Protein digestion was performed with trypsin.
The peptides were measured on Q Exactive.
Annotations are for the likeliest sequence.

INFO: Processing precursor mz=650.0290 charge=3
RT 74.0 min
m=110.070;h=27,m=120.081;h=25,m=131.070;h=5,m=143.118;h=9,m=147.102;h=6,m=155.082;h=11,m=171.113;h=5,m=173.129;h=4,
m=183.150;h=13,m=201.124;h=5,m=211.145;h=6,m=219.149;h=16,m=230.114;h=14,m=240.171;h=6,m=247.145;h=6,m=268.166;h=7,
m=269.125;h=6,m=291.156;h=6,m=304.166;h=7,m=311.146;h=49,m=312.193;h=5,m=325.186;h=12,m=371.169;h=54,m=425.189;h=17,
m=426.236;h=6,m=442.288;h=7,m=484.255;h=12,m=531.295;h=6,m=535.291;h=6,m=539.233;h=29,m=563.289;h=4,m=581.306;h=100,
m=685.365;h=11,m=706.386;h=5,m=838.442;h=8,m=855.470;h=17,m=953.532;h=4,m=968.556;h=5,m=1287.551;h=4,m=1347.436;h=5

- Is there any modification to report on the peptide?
  Nope.

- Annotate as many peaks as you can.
  y4 = 371.169 | y5 = 484.255 | y6 = 581.306 | y6++ = 291.156 | y9 = 838.442 | b2 = 247.145 | b3 = 304.166 | b5 = 531.295 | b7 = 685.365 | b9 = 855.470 | b10 = 968.556 | y6-H2O = 563.289 | a2 = 219.149 | GL-CO internal = 143.118 | PG internal = 155.082 | GL internal = 171.113 | SI-CO internal = 173.129 | IP-CO internal = 183.150 | SI internal = 201.124 | IP internal = 211.145 | PGI internal = 268.166 | NPG internal = 269.125 | PLT internal = 312.193 | LNP internal = 325.186 | PLTGG internal = 426.236 | imm(H) = 110.070 | imm(F) = 120.081

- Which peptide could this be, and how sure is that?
  VFGLNPGIGLAAGSIPLTGGH
Reliability: near certain, 99%

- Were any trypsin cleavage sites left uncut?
  Count: 0.